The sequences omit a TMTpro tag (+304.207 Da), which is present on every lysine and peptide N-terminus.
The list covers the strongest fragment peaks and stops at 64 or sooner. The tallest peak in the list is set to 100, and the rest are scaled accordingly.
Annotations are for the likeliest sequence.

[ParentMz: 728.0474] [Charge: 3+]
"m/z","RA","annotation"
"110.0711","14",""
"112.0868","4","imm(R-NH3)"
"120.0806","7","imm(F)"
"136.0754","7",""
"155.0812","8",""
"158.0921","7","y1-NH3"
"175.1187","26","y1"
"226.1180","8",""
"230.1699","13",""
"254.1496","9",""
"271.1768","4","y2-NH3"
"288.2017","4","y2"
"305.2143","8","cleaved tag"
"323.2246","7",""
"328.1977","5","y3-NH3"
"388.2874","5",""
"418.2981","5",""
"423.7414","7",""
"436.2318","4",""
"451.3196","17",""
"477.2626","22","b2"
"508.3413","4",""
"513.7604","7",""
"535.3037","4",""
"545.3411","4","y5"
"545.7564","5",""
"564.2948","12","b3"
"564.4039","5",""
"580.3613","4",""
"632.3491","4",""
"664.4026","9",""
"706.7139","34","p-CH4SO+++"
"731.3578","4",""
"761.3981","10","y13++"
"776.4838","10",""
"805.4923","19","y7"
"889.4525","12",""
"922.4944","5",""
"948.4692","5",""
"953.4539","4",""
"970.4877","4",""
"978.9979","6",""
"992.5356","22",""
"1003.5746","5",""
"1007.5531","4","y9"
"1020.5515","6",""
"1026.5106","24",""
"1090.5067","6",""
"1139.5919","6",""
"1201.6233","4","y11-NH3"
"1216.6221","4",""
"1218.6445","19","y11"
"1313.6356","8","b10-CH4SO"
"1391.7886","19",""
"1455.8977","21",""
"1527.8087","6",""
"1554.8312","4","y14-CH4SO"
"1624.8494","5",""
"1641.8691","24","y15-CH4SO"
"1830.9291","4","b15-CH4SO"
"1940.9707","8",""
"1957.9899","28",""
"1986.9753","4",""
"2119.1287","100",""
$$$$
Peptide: GDSPM(ox)RPNSDFISLGLR
How sure: confident, 99%
Mods: oxidation on M5; Elemental formula: C87[13C]7H153N25[15N]2O30S; Calculated mass: 2181.1173 Da; Precursor mass error: +1.4 ppm; Matched intensity: 34%; Bonds covered: 9 of 16; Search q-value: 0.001; Protein match: Pikachurin (Egflam, Q4VBE4); Protein's organism: Mus musculus; Residues the ladder does not order: G1-D2, M5-R6, P7-N8, S9-D10, F11-I12, S13-G15

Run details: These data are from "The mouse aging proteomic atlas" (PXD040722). The specimen is from Mus musculus. Sample details: strain: C57BL/6J; genotype: wild type; mixed in run: ages 6, 15, 24 and 30 months. Digestion of the proteins employed trypsin. Instrument | Orbitrap Fusion Lumos.